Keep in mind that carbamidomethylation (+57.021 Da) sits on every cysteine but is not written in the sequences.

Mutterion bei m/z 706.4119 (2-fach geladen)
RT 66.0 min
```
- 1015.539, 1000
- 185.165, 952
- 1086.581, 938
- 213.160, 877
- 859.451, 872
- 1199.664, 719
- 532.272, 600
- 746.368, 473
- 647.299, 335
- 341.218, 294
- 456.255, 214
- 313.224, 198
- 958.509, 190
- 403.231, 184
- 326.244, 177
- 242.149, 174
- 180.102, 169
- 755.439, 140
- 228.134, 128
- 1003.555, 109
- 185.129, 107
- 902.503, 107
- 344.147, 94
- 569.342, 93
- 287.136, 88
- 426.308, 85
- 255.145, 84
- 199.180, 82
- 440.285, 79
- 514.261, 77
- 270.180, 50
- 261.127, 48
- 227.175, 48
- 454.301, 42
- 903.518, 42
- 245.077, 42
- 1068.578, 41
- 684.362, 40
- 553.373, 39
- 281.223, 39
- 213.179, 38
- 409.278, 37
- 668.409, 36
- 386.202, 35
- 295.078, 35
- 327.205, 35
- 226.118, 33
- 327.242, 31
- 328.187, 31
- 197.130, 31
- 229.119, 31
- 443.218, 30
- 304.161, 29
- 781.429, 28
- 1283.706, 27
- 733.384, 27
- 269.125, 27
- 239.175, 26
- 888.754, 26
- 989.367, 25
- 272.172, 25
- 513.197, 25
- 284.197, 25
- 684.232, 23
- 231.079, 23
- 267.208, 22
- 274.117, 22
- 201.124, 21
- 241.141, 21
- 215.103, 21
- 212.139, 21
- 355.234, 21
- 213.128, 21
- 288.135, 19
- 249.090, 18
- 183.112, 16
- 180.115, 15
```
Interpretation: VILAGVLVDEVER (confidence 0.99)
Modifications: none; Calculated mass: 1410.8082 Da; Precursor error: +0.7 ppm; Intensity explained: 78%; Bonds covered: 10 of 12; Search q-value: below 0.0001; From protein: DUF4139 domain-containing protein (LMXM_08_29_2100, E9ALL3); Location: 87-99; Taxon: Leishmania mexicana
Annotation:
y(2)	304.161
y(3)	403.231
y(4)	532.272
y(5)	647.299
y(6)	746.368
y(7)	859.451
y(9)	1015.539
y(10)	1086.581
y(11)	1199.664
b(2)	213.160
b(3)	326.244
b(5)	454.301
b(6)	553.373
y(2)-NH3	287.136
y(3)-NH3	386.202
y(4)-H2O	514.261
a(2)	185.165
a(5)	426.308
int LA	185.129
int IL-CO	199.180
int EV-CO	201.124
int VD	215.103
int IL	227.175
int AGV	228.134
int EV	229.119
int LAG	242.149
int DE	245.077
int GVL	270.180
int LVD	328.187
int LAGV	341.218
int VDE	344.147
int ILAG	355.234
Probable second peptide in the scan: IM(ox)M(ox)TFSVIPSPR (2+, m/z 705.86): b(2) 261.127, y(2) 272.172, y(4) 456.255, y(5) 569.342, y(6) 668.409, y(7) 755.439, y(8) 902.503, y(9) 1003.555

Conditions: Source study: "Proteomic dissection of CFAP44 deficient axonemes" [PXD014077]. Taxonomy: Leishmania mexicana MHOM/GT/2001/U1103. Sample details: strain: MHOM/GT/2001/U1103 Cas9 T7; material: flagellar skeletons (axonemes) of promastigotes; genotype: parental (Cas9 T7); extract: detergent- and salt-insoluble flagellar skeleton fraction. The proteins underwent trypsin digestion. Fragmentation was carried out by HCD, with Q Exactive as the instrument.